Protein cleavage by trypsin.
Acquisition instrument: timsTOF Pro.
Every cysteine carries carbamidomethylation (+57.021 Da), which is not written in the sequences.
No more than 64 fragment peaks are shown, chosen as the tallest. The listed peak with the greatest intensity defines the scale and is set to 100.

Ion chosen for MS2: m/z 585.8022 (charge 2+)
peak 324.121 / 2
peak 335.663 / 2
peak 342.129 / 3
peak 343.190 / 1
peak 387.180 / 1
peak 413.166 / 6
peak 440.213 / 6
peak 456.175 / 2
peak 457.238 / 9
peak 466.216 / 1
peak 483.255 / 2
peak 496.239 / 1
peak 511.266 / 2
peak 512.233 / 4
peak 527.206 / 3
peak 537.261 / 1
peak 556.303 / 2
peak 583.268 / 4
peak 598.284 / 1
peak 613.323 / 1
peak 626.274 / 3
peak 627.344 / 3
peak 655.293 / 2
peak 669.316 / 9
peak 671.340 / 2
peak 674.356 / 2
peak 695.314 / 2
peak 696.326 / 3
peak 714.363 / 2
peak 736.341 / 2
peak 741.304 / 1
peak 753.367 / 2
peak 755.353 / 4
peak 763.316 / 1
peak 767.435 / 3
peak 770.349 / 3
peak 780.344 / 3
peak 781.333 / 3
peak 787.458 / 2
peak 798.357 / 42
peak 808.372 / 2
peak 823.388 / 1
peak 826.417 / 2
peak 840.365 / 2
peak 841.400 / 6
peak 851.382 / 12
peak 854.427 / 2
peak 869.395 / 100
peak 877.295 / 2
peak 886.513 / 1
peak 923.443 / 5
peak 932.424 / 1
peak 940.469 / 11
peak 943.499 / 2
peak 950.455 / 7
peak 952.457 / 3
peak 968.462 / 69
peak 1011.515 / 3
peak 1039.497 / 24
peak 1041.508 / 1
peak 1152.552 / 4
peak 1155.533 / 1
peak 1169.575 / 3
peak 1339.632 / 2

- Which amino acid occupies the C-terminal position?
  The residue is leucine or isoleucine (L/I).

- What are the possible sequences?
  KDVNPDEAVAI
Match confidence: firm, 99%

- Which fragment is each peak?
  [(342.129, "internal PDE"), (413.166, "internal PDEA"), (440.213, "b4-NH3+"), (457.238, "b4+"), (512.233, "internal PDEAV"), (537.261, "b5-NH3+"), (583.268, "internal PDEAVA"), (669.316, "b6+"), (714.363, "y7+"), (780.344, "b7-H2O+"), (781.333, "b7-NH3+"), (798.357, "b7+"), (841.400, "a8+"), (851.382, "b8-H2O+"), (869.395, "b8+"), (940.469, "a9+"), (950.455, "b9-H2O+"), (968.462, "b9+"), (1039.497, "b10+")]

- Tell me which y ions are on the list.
  y7.

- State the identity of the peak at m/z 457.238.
  It is b4+ at m/z 457.238: the first 4 residues (KDVN), charge 1+.

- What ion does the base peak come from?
  Assignment for m/z 869.395: b8+, i.e. the first 8 residues (KDVNPDEA), charge 1+.